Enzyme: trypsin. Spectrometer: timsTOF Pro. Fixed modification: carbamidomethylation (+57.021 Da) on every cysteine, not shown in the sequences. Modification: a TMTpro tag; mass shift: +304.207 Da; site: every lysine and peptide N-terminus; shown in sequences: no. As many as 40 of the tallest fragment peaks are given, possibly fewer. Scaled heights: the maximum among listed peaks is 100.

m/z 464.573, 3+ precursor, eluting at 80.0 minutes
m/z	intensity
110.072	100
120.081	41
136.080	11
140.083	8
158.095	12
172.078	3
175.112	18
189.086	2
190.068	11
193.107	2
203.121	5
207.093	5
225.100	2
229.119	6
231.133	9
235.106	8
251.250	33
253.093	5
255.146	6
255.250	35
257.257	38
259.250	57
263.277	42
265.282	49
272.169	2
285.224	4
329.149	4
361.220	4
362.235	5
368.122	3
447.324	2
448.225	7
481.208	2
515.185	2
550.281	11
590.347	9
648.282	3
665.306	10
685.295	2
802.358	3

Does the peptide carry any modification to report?
No modification to report.

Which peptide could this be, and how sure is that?
GLDHDFMPR, 0.99

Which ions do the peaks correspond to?
272.169 -> y2 | 550.281 -> y4 | 665.306 -> y5 | 802.358 -> y6 | 362.235 -> b1 | 590.347 -> b3 | 158.095 -> y1-NH3 | 255.146 -> y2-NH3 | 648.282 -> y5-NH3 | 447.324 -> a2 | 368.122 -> internal DHD | 515.185 -> internal DHDF | 110.072 -> Imm-H | 120.081 -> Imm-F

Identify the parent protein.
Tight junction protein 2 (LOC107976993, A0A8C2MZK3), residues 221 to 229; number of other genes with the same peptide: 2.

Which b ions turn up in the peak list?
b1 and b3.

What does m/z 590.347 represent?
m/z 590.347 is due to b3, that is, the first 3 residues (GLD), charge 1+.

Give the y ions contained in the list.
y2, y4, y5 and y6.